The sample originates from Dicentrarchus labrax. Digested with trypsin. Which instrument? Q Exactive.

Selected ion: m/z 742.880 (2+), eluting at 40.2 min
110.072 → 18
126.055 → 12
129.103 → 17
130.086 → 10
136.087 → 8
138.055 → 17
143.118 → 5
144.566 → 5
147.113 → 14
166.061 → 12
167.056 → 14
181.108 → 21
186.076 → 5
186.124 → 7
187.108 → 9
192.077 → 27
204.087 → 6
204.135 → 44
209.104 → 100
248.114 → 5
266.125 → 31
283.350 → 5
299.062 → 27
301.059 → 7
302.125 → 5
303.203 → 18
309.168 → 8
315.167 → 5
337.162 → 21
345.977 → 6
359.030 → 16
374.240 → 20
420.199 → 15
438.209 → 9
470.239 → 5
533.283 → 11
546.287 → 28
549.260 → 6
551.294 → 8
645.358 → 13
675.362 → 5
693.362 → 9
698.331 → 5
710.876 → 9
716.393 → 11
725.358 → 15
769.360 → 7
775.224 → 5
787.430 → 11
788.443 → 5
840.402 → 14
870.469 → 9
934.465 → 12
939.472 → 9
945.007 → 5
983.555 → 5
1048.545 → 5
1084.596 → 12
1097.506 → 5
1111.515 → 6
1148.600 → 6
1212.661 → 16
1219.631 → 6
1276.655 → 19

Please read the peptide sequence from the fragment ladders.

The neutral mass of the precursor (m/z 742.880, 2+) is 1483.745 Da.

We read the y series from the C-terminus, starting from water plus a proton (19.018):
y1 147.113: +128.095 = K
y2 204.135: +57.022 = G
y3 303.203: +99.068 = V
y4 374.240: +71.037 = A
y6 546.287: +172.047 = a mass that would fit D + G
y7 645.358: +99.071 = V
y8 716.393: +71.035 = A
y9 787.430: +71.037 = A
y10 934.465: +147.035 = M(+15.99)
y12 1148.600: +214.135 = a mass that would fit L/I + T
y13 1219.631: +71.031 = A
y14 1276.655: +57.024 = G
MH+ exceeds the last y ion by 208.10, corresponding to a mass that would fit A + H

b series | from N-terminus | start H+ (1.007):
b2 209.104: +208.097 = a mass that would fit A + H
b3 266.125: +57.021 = G
b4 337.162: +71.037 = A
b5 438.209: +101.047 = T
b6 551.294: +113.085 = L/I
b7 698.331: +147.037 = M(+15.99)
b8 769.360: +71.029 = A
b9 840.402: +71.042 = A
b10 939.472: +99.070 = V
b12 1111.515: +172.043 = a mass that would fit D + G

The steps fix <208.097>GATLM[+15.9949]AAV<172.043>AVGK, where a mass stands for residues that they leave open. Each L may be isoleucine.

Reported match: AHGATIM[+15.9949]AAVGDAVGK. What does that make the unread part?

208.097: AH, 208.096 by calculation
172.043: GD, 172.048 by calculation
Peptide mass: 1483.745 Da (calculated).

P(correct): 0.99
Peaks accounted for:
147.113  y1
204.135  y2
303.203  y3
374.240  y4
546.287  y6
645.358  y7
716.393  y8
787.430  y9
934.465  y10
1148.600  y12
1219.631  y13
1276.655  y14
209.104  b2
266.125  b3
337.162  b4
438.209  b5
551.294  b6
698.331  b7
769.360  b8
840.402  b9
939.472  b10
470.239  b10(2+)
1111.515  b12
129.103  y1-18
130.086  y1-17
186.124  y2-18
187.108  y2-17
870.469  y10-64
983.555  y11-64
1084.596  y12-64
1212.661  y14-64
248.114  b3-18
420.199  b5-18
533.283  b6-18
181.108  a2
309.168  a4
710.876  prec-64(2+)
110.072  imm H